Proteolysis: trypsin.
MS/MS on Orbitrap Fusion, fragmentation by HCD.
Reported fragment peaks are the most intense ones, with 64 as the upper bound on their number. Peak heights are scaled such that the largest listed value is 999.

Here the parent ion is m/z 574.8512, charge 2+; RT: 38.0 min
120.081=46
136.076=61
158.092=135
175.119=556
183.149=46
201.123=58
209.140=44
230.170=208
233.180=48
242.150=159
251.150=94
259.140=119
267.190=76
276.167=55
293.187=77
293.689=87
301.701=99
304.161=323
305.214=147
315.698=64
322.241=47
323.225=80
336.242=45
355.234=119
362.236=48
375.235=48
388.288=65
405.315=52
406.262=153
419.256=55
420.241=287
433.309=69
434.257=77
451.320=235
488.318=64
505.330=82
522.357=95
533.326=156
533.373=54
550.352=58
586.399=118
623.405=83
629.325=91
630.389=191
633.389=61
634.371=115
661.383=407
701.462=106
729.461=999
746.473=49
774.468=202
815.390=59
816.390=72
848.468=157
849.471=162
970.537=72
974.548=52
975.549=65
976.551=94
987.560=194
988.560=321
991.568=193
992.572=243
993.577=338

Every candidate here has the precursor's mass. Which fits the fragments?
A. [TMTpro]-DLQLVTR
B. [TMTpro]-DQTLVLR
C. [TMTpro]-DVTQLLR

(A)
b and y ions with a match: 9 for A, 3 for B and 5 for C.

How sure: 95%
Fragment matches: 158.092 [y1-17]; 175.119 [y1]; 259.140 [y2-17]; 276.167 [y2]; 305.214 [cleaved tag]; 355.234 [int. LQL]; 375.235 [y3]; 420.241 [b1]; 488.318 [y4]; 505.330 [a2]; 533.326 [b2]; 633.389 [a3]; 661.383 [b3]; 729.461 [y6]; 746.473 [a4]; 774.468 [b4]